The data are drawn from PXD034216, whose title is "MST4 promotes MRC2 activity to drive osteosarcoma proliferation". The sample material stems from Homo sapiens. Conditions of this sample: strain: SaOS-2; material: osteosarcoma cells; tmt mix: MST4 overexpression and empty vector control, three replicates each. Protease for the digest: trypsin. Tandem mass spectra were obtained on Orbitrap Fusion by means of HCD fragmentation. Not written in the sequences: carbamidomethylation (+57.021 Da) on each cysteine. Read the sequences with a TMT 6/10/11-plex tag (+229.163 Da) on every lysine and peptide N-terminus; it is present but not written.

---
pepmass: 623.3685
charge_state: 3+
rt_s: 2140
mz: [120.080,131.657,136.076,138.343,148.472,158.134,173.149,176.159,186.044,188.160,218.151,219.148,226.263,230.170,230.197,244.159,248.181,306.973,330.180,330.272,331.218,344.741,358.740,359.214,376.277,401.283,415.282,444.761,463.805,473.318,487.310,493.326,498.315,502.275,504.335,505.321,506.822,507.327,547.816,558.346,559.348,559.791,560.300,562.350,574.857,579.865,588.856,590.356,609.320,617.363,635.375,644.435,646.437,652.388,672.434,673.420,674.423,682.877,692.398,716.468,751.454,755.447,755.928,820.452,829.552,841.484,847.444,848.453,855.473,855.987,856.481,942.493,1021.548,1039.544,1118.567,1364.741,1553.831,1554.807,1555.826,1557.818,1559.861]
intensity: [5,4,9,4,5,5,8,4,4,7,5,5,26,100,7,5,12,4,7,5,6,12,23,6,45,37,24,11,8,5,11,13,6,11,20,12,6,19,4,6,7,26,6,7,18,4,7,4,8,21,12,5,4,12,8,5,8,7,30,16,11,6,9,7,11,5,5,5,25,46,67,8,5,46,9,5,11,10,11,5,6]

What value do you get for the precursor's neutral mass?
A neutral mass of 1867.084 Da follows from (m/z − 1.00728) × 3.

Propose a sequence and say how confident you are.
EKLPSYGMQK - 99%

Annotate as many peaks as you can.
136.076 is imm. Y, 230.170 is cleaved tag, 244.159 is y2-NH3++, 331.218 is a1, 358.740 is b2++, 359.214 is b1, 376.277 is y1, 415.282 is b3++, 463.805 is b4++, 487.310 is y2-NH3, 498.315 is b5-H2O++, 504.335 is y2, 507.327 is b5++, 588.856 is b6++, 617.363 is b7++, 635.375 is y3, 692.398 is y4, 716.468 is b2, 755.447 is y9++, 829.552 is b3, 942.493 is y6, 1021.548 is y7-H2O, 1039.544 is y7

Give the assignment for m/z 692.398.
The ion y4 gives the peak at m/z 692.398; it corresponds to the last 4 residues (GMQK), charge 1+.

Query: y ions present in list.
y1, y2, y3, y4, y6, y7 and y9.

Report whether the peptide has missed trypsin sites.
Missed sites: 1, after K2.

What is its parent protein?
ATP-dependent DNA/RNA helicase DHX36 (DHX36, Q9H2U1), residues 205 to 214.